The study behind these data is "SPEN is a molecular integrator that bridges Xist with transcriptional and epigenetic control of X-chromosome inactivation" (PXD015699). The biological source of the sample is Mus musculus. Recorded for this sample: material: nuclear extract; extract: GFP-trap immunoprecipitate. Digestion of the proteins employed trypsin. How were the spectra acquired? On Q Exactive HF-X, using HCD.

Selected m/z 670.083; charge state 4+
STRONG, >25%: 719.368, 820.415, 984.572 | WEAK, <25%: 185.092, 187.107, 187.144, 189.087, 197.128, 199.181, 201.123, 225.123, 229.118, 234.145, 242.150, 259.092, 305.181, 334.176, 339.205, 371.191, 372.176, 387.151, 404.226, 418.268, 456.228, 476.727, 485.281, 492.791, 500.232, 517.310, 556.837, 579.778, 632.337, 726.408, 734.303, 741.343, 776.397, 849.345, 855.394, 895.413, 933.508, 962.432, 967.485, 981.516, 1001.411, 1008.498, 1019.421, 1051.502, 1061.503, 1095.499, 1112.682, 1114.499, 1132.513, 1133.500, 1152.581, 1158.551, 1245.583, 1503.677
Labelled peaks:
mz,ion
820.415,y7
719.368,y6
517.310,y4
242.150,b2
632.337,y5
500.232,b4
372.176,EEI internal
404.226,y3
933.508,y8
225.123,b2-17
371.191,b3
726.408,b6
387.151,QEE internal
Likeliest peptide: LQEEIISSEKQEENSLTSDLQTR 0.90
Mods: none
Elemental formula: C110H185N31O46
Matched intensity: 33%
Bond coverage: 10 of 22
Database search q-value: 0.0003
Protein match: Chromatin remodeling regulator CECR2 (Cecr2, E9Q2Z1)
Location: 210-232
Taxon: Mus musculus
Measured neutral mass: 2676.303 Da